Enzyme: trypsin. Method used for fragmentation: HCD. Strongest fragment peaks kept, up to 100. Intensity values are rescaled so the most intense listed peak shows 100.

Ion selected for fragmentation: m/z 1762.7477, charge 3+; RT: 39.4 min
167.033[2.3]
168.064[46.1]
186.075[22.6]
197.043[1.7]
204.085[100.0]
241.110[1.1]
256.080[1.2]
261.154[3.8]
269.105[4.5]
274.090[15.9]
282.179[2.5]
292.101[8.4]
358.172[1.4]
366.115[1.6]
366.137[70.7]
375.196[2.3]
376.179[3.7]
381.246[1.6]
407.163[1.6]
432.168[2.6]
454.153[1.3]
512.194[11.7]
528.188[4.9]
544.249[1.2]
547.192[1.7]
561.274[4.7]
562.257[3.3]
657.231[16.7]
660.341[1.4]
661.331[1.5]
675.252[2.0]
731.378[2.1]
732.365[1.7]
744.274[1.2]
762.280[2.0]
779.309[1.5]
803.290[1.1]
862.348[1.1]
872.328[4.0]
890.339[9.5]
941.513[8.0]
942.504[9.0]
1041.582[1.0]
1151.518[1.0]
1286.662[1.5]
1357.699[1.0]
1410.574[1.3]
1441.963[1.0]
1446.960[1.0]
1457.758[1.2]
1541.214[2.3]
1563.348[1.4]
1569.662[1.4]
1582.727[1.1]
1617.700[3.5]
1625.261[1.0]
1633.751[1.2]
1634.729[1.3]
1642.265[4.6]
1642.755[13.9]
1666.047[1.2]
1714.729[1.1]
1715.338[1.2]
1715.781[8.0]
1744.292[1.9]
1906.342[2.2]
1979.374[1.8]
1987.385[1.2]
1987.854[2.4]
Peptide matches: no reliable match
Neutral mass: 5285.221 Da